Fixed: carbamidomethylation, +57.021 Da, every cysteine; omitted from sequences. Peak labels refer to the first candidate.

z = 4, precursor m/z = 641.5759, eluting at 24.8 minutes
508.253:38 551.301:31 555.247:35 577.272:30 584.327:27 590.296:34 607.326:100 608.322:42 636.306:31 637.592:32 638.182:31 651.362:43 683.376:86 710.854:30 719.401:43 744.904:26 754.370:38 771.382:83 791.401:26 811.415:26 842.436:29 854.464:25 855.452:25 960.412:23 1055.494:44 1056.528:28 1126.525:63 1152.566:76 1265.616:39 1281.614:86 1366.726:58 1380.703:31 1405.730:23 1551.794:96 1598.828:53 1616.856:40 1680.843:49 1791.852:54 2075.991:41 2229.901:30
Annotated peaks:
ion	m/z
internal IHQE	508.253
b10-H2O²⁺	555.247
b6-H2O	590.296
y12²⁺	683.376
b14²⁺	754.370
y7	791.401
y9	1056.528
y10-NH3	1152.566
y14	1551.794
y15	1680.843
y16-NH3	1791.852
Rank 1: [Gln->pyro-Glu]-QKPDGVFQEDAPVIHQEM[Oxidation]IGGLR
Confidence in the match: 60%
Neutral mass: 2562.274 Da

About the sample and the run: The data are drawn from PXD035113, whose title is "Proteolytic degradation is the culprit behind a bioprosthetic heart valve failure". Sampled organism(s): Homo sapiens. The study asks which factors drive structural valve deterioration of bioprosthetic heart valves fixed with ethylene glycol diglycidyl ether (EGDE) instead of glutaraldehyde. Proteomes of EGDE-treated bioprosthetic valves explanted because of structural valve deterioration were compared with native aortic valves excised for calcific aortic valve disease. The enzyme used for digestion was trypsin. Acquired on maXis.